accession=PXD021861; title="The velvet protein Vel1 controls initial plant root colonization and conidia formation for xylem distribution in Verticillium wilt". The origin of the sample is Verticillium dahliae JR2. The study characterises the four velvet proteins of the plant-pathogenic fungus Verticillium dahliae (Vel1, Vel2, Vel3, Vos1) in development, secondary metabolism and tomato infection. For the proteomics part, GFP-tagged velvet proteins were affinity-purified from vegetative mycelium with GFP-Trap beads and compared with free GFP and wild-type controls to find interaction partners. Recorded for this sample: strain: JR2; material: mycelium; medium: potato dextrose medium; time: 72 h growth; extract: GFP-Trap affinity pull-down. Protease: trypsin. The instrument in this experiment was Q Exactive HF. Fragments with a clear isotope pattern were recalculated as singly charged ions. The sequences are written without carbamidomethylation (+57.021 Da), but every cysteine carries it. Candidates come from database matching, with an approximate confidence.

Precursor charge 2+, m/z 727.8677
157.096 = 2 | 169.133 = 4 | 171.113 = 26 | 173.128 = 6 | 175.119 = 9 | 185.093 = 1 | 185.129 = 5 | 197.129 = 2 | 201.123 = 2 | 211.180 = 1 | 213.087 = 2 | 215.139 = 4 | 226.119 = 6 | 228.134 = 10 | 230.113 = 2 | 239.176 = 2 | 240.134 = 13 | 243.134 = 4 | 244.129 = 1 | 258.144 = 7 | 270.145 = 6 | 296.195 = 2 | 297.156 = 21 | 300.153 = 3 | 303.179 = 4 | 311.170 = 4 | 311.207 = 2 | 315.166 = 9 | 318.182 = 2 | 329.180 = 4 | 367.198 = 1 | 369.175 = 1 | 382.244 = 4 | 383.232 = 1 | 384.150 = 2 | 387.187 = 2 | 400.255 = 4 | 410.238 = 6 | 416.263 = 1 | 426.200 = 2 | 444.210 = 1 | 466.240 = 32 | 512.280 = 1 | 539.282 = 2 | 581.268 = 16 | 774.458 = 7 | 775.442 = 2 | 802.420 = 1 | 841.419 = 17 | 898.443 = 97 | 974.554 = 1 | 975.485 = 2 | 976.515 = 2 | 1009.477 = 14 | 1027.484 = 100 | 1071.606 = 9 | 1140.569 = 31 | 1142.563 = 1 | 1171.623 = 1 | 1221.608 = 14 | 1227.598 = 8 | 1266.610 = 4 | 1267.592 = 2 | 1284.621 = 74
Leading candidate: AVGSIEGLFDYQR, probability 0.99
Mods: none | Calculated mass: 1453.7201 Da | Error: +0.5 ppm | Matched intensity: 85% | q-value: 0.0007 | Protein's organism: Verticillium dahliae
Fragment ions:
157.096 = 2 = internal-VG | 169.133 = 4 = n/a | 171.113 = 26 = b2 | 173.128 = 6 = internal-SI-CO | 175.119 = 9 = y1 | 185.093 = 1 = n/a | 185.129 = 5 = n/a | 197.129 = 2 = n/a | 201.123 = 2 = internal-SI | 211.180 = 1 = n/a | 213.087 = 2 = n/a | 215.139 = 4 = internal-IE-CO | 226.119 = 6 = internal-VGS-H2O | 228.134 = 10 = b3 | 230.113 = 2 = n/a | 239.176 = 2 = n/a | 240.134 = 13 = internal-GSI-H2O | 243.134 = 4 = internal-IE | 244.129 = 1 = internal-VGS | 258.144 = 7 = internal-GSI | 270.145 = 6 = n/a | 296.195 = 2 = n/a | 297.156 = 21 = b4-H2O | 300.153 = 3 = internal-IEG | 303.179 = 4 = y2 | 311.170 = 4 = n/a | 311.207 = 2 = n/a | 315.166 = 9 = b4 | 318.182 = 2 = internal-GLF | 329.180 = 4 = n/a | 367.198 = 1 = n/a | 369.175 = 1 = n/a | 382.244 = 4 = n/a | 383.232 = 1 = n/a | 384.150 = 2 = n/a | 387.187 = 2 = internal-GSIE | 400.255 = 4 = n/a | 410.238 = 6 = b5-H2O | 416.263 = 1 = n/a | 426.200 = 2 = n/a | 444.210 = 1 = n/a | 466.240 = 32 = y3 | 512.280 = 1 = n/a | 539.282 = 2 = b6-H2O | 581.268 = 16 = y4 | 774.458 = 7 = n/a | 775.442 = 2 = n/a | 802.420 = 1 = n/a | 841.419 = 17 = y6 | 898.443 = 97 = y7 | 974.554 = 1 = n/a | 975.485 = 2 = n/a | 976.515 = 2 = n/a | 1009.477 = 14 = y8-H2O | 1027.484 = 100 = y8 | 1071.606 = 9 = n/a | 1140.569 = 31 = y9 | 1142.563 = 1 = n/a | 1171.623 = 1 = n/a | 1221.608 = 14 = n/a | 1227.598 = 8 = y10 | 1266.610 = 4 = y11-H2O | 1267.592 = 2 = y11-NH3 | 1284.621 = 74 = y11